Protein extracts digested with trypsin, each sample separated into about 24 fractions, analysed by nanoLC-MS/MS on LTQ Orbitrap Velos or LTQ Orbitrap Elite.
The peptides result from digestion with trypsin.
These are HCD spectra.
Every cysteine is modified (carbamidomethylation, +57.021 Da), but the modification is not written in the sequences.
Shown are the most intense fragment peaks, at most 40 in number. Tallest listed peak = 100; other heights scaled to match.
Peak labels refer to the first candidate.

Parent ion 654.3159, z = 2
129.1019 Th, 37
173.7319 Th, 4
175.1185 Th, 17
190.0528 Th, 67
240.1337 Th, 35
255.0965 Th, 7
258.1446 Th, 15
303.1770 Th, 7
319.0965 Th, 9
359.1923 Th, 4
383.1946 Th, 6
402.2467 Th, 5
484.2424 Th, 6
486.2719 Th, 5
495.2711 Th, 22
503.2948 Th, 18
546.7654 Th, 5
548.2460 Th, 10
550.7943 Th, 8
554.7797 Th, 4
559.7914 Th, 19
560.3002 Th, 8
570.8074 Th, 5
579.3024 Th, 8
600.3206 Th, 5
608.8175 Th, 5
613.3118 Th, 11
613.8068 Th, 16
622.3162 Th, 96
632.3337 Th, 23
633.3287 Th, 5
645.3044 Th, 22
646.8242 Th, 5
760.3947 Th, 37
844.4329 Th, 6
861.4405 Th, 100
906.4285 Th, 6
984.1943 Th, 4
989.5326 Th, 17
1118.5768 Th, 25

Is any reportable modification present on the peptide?
Yes, the following: acetylation on the N-terminus and oxidation on M1.

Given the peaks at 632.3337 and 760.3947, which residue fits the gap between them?
Observed 128.0610, residue mass 128.0586, matched to glutamine (Q).

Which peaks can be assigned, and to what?
175.1185 y1 | 190.0528 b1 | 240.1337 internal-EK-H2O | 255.0965 b2-CH4SO | 258.1446 internal-EK | 303.1770 y2 | 319.0965 b2 | 359.1923 internal-EKT | 383.1946 b3-CH4SO | 402.2467 y3 | 484.2424 b4-CH4SO | 486.2719 y4-NH3 | 495.2711 y8++ | 503.2948 y4 | 559.7914 y9++ | 622.3162 precursor-CH4SO++ | 632.3337 y5 | 645.3044 precursor-H2O++ | 760.3947 y6 | 861.4405 y7 | 989.5326 y8 | 1118.5768 y9

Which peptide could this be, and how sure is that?
(+42.01)-M(+15.99)EKTQETVQR
Probability: 0.99

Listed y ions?
y1, y2, y3, y4, y5, y6, y7, y8 and y9.

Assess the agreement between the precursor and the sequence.
The mass error is -1.1 ppm, as the calculated m/z is 654.3166.

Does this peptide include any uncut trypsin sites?
1, on the C-terminal side of K3.